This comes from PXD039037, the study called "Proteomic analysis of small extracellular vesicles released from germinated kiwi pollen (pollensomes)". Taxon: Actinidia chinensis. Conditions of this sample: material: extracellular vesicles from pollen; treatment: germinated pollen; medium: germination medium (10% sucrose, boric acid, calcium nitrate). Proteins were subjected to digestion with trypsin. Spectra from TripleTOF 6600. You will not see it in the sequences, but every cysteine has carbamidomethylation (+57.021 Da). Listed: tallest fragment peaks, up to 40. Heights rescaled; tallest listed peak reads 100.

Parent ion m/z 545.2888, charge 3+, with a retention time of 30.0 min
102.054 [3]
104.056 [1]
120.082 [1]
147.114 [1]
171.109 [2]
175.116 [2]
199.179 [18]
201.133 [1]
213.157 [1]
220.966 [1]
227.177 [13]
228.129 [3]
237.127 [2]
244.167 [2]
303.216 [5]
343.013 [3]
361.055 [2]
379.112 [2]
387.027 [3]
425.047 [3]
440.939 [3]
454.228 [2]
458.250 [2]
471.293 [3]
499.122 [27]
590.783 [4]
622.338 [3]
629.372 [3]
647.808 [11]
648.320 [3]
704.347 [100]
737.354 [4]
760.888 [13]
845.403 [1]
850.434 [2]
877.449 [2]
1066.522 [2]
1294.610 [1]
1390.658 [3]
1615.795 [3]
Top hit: IILNNSELDGFDKR
Match confidence: confident, 99%
Mods: none | Chemical formula: C71H116N20O24 | Calculated monoisotopic mass: 1632.8471 Da | Intensity explained: 71% | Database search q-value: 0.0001 | From protein: Phosphatidylinositol 3,4,5-trisphosphate 3-phosphatase and protein-tyrosine-phosphatase (CEY00_Acc06015, A0A2R6RL32) | Protein's organism: Actinidia chinensis | Observed mass: 1632.845 Da | Stretches of unproven order: S6-E7, G10-D12
What each peak is:
y1+ 175.116
y2+ 303.216
y5+ 622.338
y6+ 737.354
y7+ 850.434
y9+ 1066.522
y10++ 590.783
y11+ 1294.610
y11++ 647.808
y12++ 704.347
y13++ 760.888
b2+ 227.177
y12-NH3+ 1390.658
a2+ 199.179
imm E 102.054
imm F 120.082